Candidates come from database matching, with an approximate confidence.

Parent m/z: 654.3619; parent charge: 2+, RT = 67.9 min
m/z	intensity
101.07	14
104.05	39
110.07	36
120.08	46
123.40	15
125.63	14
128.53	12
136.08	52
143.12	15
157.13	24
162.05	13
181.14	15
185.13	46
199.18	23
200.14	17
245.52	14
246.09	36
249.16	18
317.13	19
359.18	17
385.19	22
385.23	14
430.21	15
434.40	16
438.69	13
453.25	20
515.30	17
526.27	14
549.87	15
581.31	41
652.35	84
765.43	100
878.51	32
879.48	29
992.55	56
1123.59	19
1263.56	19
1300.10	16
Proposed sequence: LAMNILAQNASR(+6.02) (99%)
Modifications: a heavy SILAC label on R12 | Molecular formula: C48[13C]6H96N18O17S | Precursor error: -2.3 ppm | Intensity explained: 58% | Bond coverage: 8 of 11 | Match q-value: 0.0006 | From protein: 1-phosphatidylinositol 4,5-bisphosphate phosphodiesterase beta-3 (PLCB3, Q01970) | Position in protein: 138-149 | Protein's organism: Homo sapiens | Precursor neutral mass: 1306.709 Da
Assigned peaks:
y7: 765.43
y6: 652.35
y9: 992.55
b2: 185.13
y5: 581.31
imm. M: 104.05
MN internal: 246.09
y8: 878.51
a2: 157.13
y4: 453.25
y10: 1123.59
AMN internal: 317.13
MNI internal: 359.18
y1: 181.14
b4: 430.21
b5-NH3: 526.27
imm. Q: 101.07

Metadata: Sample origin: Homo sapiens. Sample details: strain: SNU-1; material: cells; health: stomach cancer; fraction: fraction 7. Proteolysis was carried out with trypsin. For these measurements the instrument was Q Exactive and fragmentation was done by HCD.